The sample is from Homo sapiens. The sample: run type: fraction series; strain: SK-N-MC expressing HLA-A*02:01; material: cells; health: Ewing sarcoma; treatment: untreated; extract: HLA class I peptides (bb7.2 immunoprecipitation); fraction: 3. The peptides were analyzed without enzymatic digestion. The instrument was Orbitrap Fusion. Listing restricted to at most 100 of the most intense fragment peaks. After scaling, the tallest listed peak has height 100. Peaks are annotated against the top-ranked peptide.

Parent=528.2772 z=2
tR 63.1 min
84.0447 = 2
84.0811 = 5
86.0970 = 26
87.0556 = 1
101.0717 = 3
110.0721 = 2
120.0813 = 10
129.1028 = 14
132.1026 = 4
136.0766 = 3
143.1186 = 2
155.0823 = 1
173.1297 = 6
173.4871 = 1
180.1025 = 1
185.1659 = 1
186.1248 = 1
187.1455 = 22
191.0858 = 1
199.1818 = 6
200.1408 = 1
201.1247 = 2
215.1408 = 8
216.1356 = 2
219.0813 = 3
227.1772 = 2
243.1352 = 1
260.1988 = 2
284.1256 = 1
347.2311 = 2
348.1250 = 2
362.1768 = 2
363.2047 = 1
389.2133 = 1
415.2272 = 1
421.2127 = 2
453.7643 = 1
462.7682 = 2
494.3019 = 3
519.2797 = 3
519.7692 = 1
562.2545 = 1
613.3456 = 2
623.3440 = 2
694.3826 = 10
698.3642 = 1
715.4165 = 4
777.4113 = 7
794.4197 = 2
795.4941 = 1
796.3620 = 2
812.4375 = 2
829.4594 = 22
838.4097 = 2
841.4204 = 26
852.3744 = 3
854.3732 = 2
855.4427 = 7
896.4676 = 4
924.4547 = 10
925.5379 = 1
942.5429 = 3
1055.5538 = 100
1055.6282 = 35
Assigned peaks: imm. E-H2O (84.0447), imm. K-NH3 (84.0811), imm. L/I (86.0970), imm. F (120.0813), y1+ (132.1026), a2+ (187.1455), b2+ (215.1408), y2+ (260.1988), y3+ (347.2311), internal M[Oxidation]AE (348.1250), b3+ (362.1768), internal FSK (363.2047), y7-CH4SO++ (389.2133), y7++ (421.2127), y4+ (494.3019), prec-NH3++ (519.7692), b5+ (562.2545), y5+ (623.3440), y6+ (694.3826), b7+ (796.3620), y7+ (841.4204), b8+ (924.4547), prec+ (1055.5538)
Putative IDs:
- TLM[Oxidation]AEFSKL	99%
Modifications: oxidation on M3
Chemical formula: C47H78N10O15S
Calculated monoisotopic mass: 1054.5369 Da
Explained intensity: 60%
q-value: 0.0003
Protein: GRIP1-associated protein 1 (GRIPAP1, Q4V328)
Protein's organism: Homo sapiens
Measured neutral mass: 1054.540 Da